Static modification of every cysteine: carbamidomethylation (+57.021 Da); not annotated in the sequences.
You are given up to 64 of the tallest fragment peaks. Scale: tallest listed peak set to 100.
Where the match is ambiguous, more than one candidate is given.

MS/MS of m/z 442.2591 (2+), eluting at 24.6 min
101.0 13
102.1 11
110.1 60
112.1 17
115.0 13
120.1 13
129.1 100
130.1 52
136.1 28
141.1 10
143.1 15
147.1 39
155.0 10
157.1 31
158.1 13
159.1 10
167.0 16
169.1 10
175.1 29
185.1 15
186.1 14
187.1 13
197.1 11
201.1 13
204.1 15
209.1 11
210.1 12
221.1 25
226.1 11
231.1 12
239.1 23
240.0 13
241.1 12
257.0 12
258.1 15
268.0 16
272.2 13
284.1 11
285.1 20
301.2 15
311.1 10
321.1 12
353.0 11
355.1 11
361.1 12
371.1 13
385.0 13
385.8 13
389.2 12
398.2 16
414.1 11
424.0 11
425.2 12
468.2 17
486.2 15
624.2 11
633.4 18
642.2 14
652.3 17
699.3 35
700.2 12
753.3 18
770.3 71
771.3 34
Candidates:
  IAGRPNAGK - 99%
Formula: C37H66N14O11
Monoisotopic mass: 882.5035 Da
Error: +0.1 ppm
Bonds covered: 6 of 8
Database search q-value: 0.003
Protein match: tRNA modification GTPase MnmE (mnmE, Q8XB41)
Species: Escherichia coli
Measured neutral mass: 882.504 Da
Residues the ladder does not order: G3-R4, N6-A7
What each peak is: 147.1 is y1, 204.1 is y2, 389.2 is y4, 486.2 is y5, 699.3 is y7, 770.3 is y8, 385.8 is y8²⁺, 185.1 is b2, 398.2 is b4, 129.1 is y1-H2O, 258.1 is y3-NH3, 167.0 is b2-H2O, 157.1 is a2, 700.2 is y7 isotope, 771.3 is y8 isotope

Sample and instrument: Species of origin: Escherichia coli. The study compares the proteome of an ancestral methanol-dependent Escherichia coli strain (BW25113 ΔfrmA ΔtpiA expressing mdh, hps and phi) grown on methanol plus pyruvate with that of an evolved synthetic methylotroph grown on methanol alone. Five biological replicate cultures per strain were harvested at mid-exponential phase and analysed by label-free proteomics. Sample conditions: material: cells. The peptides result from digestion with trypsin. Which instrument? Orbitrap Fusion Lumos. Low-resolution MS/MS; allow 0.5 m/z on fragment masses.